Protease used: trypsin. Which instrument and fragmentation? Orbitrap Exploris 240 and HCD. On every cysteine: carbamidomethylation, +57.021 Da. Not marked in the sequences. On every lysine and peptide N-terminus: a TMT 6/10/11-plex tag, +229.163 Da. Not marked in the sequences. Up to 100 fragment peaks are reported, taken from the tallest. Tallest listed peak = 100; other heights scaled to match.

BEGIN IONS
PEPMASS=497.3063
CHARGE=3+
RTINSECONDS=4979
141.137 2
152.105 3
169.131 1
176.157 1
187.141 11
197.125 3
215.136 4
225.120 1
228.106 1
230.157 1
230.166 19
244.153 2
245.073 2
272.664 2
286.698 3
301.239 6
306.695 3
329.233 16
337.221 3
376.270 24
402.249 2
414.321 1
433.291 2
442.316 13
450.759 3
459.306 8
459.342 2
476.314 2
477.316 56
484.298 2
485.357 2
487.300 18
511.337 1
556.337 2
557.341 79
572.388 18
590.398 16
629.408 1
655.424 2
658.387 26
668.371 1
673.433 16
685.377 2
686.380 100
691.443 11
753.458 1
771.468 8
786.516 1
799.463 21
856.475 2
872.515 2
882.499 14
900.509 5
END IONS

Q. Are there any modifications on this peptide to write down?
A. No.

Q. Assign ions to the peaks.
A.
| m/z | ion |
|---|---|
| 376.270 | y1 +K |
| 477.316 | y2 +T |
| 590.398 | y3 +L |
| 691.443 | y4 +T |
| 329.233 | b1 +V |
| 442.316 | b2 +L |
| 557.341 | b3 +D |
| 686.380 | b4 +E |
| 799.463 | b5 +L |
| 900.509 | b6 +T |
| 459.306 | y2-H2O |
| 230.157 | y2-H2O^2+ |
| 572.388 | y3-H2O |
| 286.698 | y3-H2O^2+ |
| 673.433 | y4-H2O |
| 337.221 | y4-H2O^2+ |
| 786.516 | y5-H2O |
| 668.371 | b4-H2O |
| 882.499 | b6-H2O |
| 301.239 | a1 |
| 414.321 | a2 |
| 658.387 | a4 |
| 771.468 | a5 |
| 872.515 | a6 |
| 187.141 | internal-LT-CO |
| 197.125 | internal-LT-H2O |
| 215.136 | internal-LT |
| 245.073 | internal-DE |
| 230.166 | tag ion |

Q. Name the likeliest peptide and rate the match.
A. VLDELTLTK, probability 99%

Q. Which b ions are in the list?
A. b1, b2, b3, b4, b5 and b6.

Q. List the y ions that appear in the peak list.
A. y1, y2, y3 and y4.